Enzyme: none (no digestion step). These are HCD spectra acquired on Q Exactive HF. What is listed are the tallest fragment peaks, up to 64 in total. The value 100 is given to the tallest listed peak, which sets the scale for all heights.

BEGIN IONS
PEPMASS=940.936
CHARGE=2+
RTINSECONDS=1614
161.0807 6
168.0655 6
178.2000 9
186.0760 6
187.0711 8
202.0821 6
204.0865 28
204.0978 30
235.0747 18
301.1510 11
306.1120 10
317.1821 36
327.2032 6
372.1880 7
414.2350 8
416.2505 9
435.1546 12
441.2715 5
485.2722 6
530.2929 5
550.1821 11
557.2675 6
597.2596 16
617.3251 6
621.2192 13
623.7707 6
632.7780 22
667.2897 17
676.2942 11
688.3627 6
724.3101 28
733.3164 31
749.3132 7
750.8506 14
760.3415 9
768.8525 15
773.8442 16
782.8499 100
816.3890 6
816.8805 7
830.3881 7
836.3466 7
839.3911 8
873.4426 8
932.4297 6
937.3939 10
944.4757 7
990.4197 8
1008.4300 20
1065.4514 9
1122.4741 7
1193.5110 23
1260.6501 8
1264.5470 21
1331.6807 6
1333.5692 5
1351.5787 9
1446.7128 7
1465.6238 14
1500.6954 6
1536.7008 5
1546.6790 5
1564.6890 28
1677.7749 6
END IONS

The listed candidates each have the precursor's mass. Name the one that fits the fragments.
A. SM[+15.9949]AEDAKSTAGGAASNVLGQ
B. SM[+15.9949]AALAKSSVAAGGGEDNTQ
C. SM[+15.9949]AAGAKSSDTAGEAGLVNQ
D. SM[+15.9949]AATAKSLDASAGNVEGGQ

Result: A, SM[+15.9949]AEDAKSTAGGAASNVLGQ.

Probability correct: 0.99
Annotated peaks: {"b17^2+": 782.85, "y3": 317.18, "b16^2+": 733.32, "y2": 204.10, "b16-18^2+": 724.31, "b17": 1564.69, "b13": 1193.51, "b14^2+": 632.78, "b14": 1264.55, "b10": 1008.43, "b2": 235.07, "b15-18^2+": 667.29, "b13^2+": 597.26, "b17-18^2+": 773.84, "b16": 1465.62, "b6": 621.22, "b4": 435.15, "b15^2+": 676.29, "b5": 550.18, "int SNV": 301.15, "b9": 937.39, "b3": 306.11, "y4": 416.25, "b15": 1351.58, "b11": 1065.45, "int SNVL": 414.24, "y2-17": 187.07, "y14": 1260.65, "b18^2+": 839.39, "y10": 873.44, "b10-18": 990.42, "b18-18^2+": 830.39, "b7": 749.31, "b8": 836.35, "b12": 1122.47, "int ASNV": 372.19, "y16": 1446.71, "y11": 944.48, "precursor-17^2+": 932.43, "b18": 1677.77, "int NVL": 327.20, "y15": 1331.68, "b17-64": 1500.70, "y6": 617.33, "b14-18^2+": 623.77, "int SN": 202.08, "y7": 688.36, "y5": 530.29, "b15-18": 1333.57, "b17-18": 1546.68, "a17": 1536.70}